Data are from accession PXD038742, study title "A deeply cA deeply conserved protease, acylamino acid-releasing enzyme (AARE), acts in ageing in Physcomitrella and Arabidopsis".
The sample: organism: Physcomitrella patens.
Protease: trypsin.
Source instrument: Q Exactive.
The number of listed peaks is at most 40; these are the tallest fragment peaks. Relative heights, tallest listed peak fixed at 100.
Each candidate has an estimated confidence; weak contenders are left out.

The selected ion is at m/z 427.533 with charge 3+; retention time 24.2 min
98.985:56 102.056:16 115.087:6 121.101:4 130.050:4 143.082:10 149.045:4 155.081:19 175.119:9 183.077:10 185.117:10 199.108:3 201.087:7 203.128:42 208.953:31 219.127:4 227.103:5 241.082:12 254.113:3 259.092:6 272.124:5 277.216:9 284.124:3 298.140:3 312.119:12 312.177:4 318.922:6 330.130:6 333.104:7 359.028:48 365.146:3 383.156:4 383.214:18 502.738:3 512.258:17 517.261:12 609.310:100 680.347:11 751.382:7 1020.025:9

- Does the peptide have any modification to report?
  No, there is none to report.

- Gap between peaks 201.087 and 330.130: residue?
  The gap equals 129.043 and corresponds to glutamate (E), which has a residue mass of 129.043.

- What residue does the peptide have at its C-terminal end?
  The residue is arginine (R).

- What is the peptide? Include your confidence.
  EAEEAAAPEAHR (confidence 99%)

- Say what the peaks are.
  102.06 a1 | 175.12 y1 | 183.08 b2-H2O | 201.09 b2 | 254.11 internal EAA-H2O | 272.12 internal EAA | 298.14 internal APE | 312.12 b3-H2O | 312.18 y2 | 330.13 b3 | 383.21 y3 | 512.26 y4 | 609.31 y5 | 680.35 y6 | 751.38 y7

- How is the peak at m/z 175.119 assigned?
  At m/z 175.119: y1, corresponding to the last residue (R), charge 1+.